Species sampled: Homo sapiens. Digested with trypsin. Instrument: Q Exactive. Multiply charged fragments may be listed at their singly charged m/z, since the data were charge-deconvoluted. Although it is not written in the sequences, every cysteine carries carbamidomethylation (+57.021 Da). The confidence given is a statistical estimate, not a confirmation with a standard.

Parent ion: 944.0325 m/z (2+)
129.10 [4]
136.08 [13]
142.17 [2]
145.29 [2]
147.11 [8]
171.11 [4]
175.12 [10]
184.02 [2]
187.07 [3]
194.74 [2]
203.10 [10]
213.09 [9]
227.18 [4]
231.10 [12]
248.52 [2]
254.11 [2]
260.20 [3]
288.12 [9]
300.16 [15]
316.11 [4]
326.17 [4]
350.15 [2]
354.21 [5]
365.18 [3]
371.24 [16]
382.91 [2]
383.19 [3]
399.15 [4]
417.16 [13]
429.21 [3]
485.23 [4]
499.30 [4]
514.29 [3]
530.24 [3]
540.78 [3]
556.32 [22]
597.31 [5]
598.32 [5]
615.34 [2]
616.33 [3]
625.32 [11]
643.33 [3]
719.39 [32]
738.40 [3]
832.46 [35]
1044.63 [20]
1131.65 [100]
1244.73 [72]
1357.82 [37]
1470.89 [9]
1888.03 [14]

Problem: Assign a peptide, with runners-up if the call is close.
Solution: TEGELLLSVLLYGQPVR
Posterior probability: 0.99
Other candidates: nothing close

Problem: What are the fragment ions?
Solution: 136.08 is imm(Y) | 175.12 is y1 | 187.07 is internal EG | 203.10 is a2 | 213.09 is b2-H2O | 227.18 is internal LL | 231.10 is b2 | 288.12 is b3 | 300.16 is internal GEL | 316.11 is internal EGE | 354.21 is y3-NH3 | 371.24 is y3 | 399.15 is b4-H2O | 417.16 is b4 | 499.30 is y4 | 530.24 is b5 | 556.32 is y5 | 615.34 is a6 | 625.32 is b6-H2O | 643.33 is b6 | 719.39 is y6 | 738.40 is b7-H2O | 832.46 is y7 | 1044.63 is y9 | 1131.65 is y10 | 1244.73 is y11 | 1357.82 is y12 | 1470.89 is y13

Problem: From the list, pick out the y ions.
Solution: y1, y3, y4, y5, y6, y7, y9, y10, y11, y12 and y13.

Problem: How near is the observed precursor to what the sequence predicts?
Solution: Calculation gives m/z 944.0329, hence an error of -0.5 ppm.

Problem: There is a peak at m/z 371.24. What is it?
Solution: The peak at m/z 371.24 is y3: the last 3 residues (PVR), charge 1+.

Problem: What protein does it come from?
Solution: Tripartite motif-containing protein 3 (TRIM3, O75382), residues 394 to 410.